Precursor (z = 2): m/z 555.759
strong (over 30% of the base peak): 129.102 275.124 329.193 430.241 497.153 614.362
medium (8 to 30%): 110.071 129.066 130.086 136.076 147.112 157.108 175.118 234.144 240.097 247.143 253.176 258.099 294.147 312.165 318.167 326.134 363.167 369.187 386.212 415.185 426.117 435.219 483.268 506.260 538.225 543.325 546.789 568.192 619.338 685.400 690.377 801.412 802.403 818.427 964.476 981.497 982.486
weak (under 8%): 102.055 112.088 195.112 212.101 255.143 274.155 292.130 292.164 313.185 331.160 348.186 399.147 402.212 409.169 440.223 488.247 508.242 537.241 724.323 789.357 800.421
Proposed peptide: HHC[Trioxidation]AAITPGR, good, 90%
PTMs: trioxidation on C3
Chemical formula: C44H71N17O15S
Monoisotopic mass: 1109.5036 Da
Matched intensity: 37%
Cleavages seen: 7 of 9
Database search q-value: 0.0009
Taxon: Mus musculus
Order not fixed by the main ion series: P8-G9
Assigned peaks: 430.241 y4, 329.193 y3, 497.153 b4, 275.124 b2, 614.362 y6, 543.325 y5, 685.400 y7, 568.192 b5, 110.071 imm H, 426.117 b3, 157.108 y1-H2O, 175.118 y1, 312.165 y3-NH3, 112.088 imm R-NH3

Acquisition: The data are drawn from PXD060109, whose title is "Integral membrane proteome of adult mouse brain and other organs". organism=Mus musculus. Conditions of this sample: genotype: wild type; material: kidney; extract: integral membrane fraction (carbonate-extracted); time: adult. The digestion used trypsin.